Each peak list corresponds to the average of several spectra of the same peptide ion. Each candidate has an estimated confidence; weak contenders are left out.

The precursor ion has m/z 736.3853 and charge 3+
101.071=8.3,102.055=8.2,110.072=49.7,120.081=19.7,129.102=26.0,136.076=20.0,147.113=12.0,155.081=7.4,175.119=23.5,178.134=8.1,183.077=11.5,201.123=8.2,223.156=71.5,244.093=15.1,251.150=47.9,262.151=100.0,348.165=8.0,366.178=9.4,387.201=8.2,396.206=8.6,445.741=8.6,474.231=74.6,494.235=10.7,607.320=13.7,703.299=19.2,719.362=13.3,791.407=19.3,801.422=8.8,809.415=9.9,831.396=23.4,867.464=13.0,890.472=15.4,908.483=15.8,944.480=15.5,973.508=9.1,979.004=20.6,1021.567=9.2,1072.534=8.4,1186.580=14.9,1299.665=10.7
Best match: HIDQITTVLNQLKNDPDSR - 99%
Chemical formula: C93H155N29O33 | Calculated mass: 2206.1342 Da | Share of listed intensity explained: 82% | Protein match: Thymidylate synthase (thyA, P0A884) | Residues: 108-126 | Protein's organism: Escherichia coli
Marked peaks: 175.119 -> y(1)+, 262.151 -> y(2)+, 474.231 -> y(4)+, 703.299 -> y(6)+, 831.396 -> y(7)+, 944.480 -> y(8)+, 1072.534 -> y(9)+, 1186.580 -> y(10)+, 1299.665 -> y(11)+, 979.004 -> y(17)++, 251.150 -> b(2)+, 366.178 -> b(3)+, 494.235 -> b(4)+, 607.320 -> b(5)+, 809.415 -> b(7)+, 908.483 -> b(8)+, 1021.567 -> b(9)+, 867.464 -> b(15)++, 973.508 -> b(17)++, 348.165 -> b(3)-H2O+, 791.407 -> b(7)-H2O+, 396.206 -> b(7)-H2O++, 890.472 -> b(8)-H2O+, 445.741 -> b(8)-H2O++, 223.156 -> a(2)+, 201.123 -> internal TV, 244.093 -> internal DQ, 101.071 -> imm Q, 110.072 -> imm H

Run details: The material is from Escherichia coli. Fragmentation was done with HCD.